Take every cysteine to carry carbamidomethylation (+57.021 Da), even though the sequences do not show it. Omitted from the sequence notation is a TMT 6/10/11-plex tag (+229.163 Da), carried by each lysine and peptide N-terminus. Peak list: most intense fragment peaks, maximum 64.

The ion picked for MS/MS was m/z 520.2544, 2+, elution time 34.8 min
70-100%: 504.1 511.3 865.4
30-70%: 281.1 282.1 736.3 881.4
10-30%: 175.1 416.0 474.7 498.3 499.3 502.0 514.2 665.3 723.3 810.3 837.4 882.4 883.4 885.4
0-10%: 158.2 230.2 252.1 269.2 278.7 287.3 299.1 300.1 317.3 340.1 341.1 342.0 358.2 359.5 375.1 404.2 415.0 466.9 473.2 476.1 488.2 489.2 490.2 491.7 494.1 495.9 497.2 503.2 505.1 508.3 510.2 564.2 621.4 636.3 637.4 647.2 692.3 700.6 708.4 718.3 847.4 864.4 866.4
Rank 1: SSCTAER
Conf.: 99%
Modified residues: only the fixed ones
Chemical formula: C37[13C]4H71N12[15N]O16S
Monoisotopic mass: 1038.4967 Da
Bond coverage: 6 of 6
Neutral mass: 1038.494 Da
Termini: one end was not made by the enzyme
Fragment ions: 158.2 is y1-NH3 | 175.1 is y1 | 317.3 is b1 | 358.2 is y3-NH3 | 375.1 is y3 | 404.2 is b2 | 511.3 is precursor-H2O 2+ | 564.2 is b3 | 636.3 is y5 | 647.2 is b4-H2O | 665.3 is b4 | 708.4 is a5 | 718.3 is b5-H2O | 723.3 is y6 | 736.3 is b5 | 837.4 is a6 | 847.4 is b6-H2O | 865.4 is b6 | 866.4 is b6 isotope

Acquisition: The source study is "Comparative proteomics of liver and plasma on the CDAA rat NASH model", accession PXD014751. The origin of the sample is Rattus norvegicus. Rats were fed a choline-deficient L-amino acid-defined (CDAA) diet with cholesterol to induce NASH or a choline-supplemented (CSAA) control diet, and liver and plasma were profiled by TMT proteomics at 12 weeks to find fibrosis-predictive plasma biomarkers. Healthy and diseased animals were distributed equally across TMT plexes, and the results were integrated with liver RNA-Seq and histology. Sample details: strain: Han Wistar (RjHan:WI); time: 12 weeks on diet; diet: CDAA and CSAA animals mixed in one TMT plex. Cleavage enzyme: trypsin. These are CID spectra acquired on Orbitrap Fusion Lumos. MS2 resolution: low (0.5 m/z tolerance).